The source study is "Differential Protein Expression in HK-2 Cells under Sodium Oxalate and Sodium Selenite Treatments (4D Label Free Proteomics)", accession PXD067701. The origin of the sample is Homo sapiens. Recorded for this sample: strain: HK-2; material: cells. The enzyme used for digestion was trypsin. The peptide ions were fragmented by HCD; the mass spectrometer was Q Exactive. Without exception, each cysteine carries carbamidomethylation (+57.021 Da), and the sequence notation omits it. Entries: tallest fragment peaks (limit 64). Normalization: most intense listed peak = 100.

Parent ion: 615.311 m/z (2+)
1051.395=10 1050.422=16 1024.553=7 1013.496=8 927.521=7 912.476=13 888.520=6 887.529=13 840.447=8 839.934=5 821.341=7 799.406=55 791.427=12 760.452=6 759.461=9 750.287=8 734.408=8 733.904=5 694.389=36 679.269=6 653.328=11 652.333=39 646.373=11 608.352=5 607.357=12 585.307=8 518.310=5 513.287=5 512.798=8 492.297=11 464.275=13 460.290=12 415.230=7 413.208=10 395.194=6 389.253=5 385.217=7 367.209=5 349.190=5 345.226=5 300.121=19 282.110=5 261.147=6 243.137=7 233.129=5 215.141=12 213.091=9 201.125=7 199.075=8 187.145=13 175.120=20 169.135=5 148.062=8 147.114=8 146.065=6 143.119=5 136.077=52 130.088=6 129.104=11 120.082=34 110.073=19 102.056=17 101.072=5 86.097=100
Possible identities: {"ESTLFCFAVR": "very strong"}
Modified residues: only the fixed ones; Molecular formula: C55H84N14O16S; Theoretical neutral mass: 1228.5910 Da; Bonds covered: 6 of 9; From protein: Clathrin heavy chain 1 (CLTC, Q00610); Organism: Homo sapiens; Observed mass: 1228.607 Da; Residues whose order the peaks leave open: E1-T3, A8-V9
Fragment ions:
| m/z | ion |
|---|---|
| 86.10 | immonium L/I |
| 102.06 | a1 |
| 120.08 | immonium F |
| 175.12 | y1 |
| 187.15 | internal-TL-28 |
| 199.08 | b2-18 |
| 215.14 | internal-TL |
| 300.12 | b3-18 |
| 345.23 | y3 |
| 413.21 | b4-18 |
| 492.30 | y4 |
| 652.33 | y5 |
| 799.41 | y6 |
| 912.48 | y7 |